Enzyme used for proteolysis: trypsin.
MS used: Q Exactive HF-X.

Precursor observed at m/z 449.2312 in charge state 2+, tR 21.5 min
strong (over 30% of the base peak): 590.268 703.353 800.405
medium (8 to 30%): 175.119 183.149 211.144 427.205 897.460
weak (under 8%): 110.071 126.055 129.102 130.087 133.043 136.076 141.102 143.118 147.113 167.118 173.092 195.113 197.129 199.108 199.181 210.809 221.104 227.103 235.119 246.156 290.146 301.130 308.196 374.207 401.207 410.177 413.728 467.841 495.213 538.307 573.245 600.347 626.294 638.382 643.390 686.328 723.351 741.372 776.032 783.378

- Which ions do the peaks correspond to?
  800.41,y6
590.27,y4
703.35,y5
897.46,p
175.12,y1
183.15,PL-CO internal
427.21,y3
211.14,PL internal
783.38,y6-NH3
110.07,imm(H)
573.25,y4-NH3
626.29,PLYHD internal
723.35,b6
290.15,y2
374.21,PLY internal
410.18,y3-NH3
136.08,imm(Y)
308.20,b3
301.13,YH internal
195.11,b2
686.33,y5-NH3
167.12,a2

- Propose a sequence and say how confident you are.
  PPLYHDR
Probability: 0.99
Also possible: n/a

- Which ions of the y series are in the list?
  y1, y2, y3, y4, y5 and y6.

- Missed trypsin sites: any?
  Count: 0.